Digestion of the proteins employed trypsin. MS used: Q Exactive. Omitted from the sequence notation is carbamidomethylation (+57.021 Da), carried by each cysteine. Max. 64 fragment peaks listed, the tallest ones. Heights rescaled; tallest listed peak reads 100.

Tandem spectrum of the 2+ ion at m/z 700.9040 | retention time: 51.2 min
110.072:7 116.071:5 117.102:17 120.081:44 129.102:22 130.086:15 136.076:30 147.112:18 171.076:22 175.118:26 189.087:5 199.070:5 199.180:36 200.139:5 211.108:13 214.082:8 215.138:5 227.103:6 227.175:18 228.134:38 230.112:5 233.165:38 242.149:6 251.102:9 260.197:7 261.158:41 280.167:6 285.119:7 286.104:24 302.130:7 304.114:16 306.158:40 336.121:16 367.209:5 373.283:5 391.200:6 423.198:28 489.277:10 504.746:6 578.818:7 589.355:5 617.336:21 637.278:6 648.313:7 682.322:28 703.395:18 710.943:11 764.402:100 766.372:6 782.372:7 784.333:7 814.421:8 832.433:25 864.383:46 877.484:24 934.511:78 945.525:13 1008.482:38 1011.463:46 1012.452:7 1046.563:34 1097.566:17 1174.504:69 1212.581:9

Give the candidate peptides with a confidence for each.
LLQTLENTDLIK - very high

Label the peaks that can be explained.
a2 (199.18); y9 (1046.56); y7 (832.43); y1-H2O (129.10); y6 (703.40); y1 (147.11); b2 (227.18); y1-NH3 (130.09); y8 (945.53); y7-H2O (814.42); y10-H2O²⁺ (578.82); y2 (260.20); y5 (589.36); y3 (373.28)

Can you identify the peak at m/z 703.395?
The signal at m/z 703.395 is annotated y6: the last 6 residues (NTDLIK), charge 1+.

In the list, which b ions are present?
b2.

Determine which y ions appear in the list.
y1, y2, y3, y5, y6, y7, y8 and y9.